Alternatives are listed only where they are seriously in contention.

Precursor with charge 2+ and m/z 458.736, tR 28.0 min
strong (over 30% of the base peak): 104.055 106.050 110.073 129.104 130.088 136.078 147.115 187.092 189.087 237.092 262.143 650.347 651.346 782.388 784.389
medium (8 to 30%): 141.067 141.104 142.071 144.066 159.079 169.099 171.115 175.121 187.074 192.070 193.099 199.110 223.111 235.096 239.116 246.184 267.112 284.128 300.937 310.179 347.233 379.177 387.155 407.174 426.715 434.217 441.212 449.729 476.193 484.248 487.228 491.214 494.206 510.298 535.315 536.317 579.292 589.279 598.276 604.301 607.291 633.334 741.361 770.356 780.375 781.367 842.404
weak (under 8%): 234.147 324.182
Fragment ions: 147.115 [y1 +K]; 310.179 [y2 +Y]; 510.298 [y4 +SI]; 324.182 [y5++ +H]; 407.174 [b4]; 494.206 [b5 +S]; 607.291 [b6 +I]; 770.356 [b7 +Y]; 129.104 [y1-H2O]; 130.088 [y1-NH3]; 476.193 [b5-H2O]; 589.279 [b6-H2O]; 379.177 [a4]; 579.292 [a6]; 449.729 [precursor-H2O++]; 110.073 [imm(H)]; 136.078 [imm(Y)]
Candidate peptides:
1) (pyro)-QTGHSIYK 0.98
Mods: cyclisation to pyroglutamate on the N-terminus | Monoisotopic mass: 915.4450 Da | Bond coverage: 5 of 7 | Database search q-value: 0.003 | Measured neutral mass: 915.457 Da

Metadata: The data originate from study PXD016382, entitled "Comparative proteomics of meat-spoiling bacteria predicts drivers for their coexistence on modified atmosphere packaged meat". The sample: material: bacterial cells; medium: meat simulation medium; time: exponential growth phase. The sample was digested using trypsin. Which instrument and fragmentation? Q Exactive HF-X and HCD.